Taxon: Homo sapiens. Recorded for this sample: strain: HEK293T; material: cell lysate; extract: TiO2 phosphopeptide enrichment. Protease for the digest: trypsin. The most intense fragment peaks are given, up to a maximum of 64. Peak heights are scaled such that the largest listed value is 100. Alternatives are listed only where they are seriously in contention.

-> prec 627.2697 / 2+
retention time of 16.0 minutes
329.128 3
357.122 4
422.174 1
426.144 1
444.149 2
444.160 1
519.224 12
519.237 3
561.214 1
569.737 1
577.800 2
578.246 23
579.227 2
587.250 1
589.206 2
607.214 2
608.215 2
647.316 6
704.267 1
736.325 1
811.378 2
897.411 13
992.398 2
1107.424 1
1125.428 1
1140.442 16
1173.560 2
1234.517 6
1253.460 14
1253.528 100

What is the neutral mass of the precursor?
From (m/z − 1.00728) × 2 we get 1252.525 Da.

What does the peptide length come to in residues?
The peptide has 9 residues.

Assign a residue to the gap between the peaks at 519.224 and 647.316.
Observed difference: 128.092. Matching residue: lysine (K). Residue mass: 128.095.

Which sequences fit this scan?
LY[Phospho]SYKPC[Carbamidomethyl]DK - high

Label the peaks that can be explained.
329.128 = a2, 357.122 = b2, 422.174 = y3, 426.144 = b3-H2O, 444.149 = b3, 519.224 = y4, 589.206 = b4-H2O, 607.214 = b4, 647.316 = y5, 897.411 = y7, 992.398 = b7, 1107.424 = b8, 1140.442 = y8, 1253.528 = precursor

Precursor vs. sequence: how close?
The calculated m/z is 627.2672, so the error is +3.9 ppm.

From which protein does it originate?
Bifunctional 3'-5' exonuclease/ATP-dependent helicase WRN (WRN, Q14191), residues 1109 to 1117.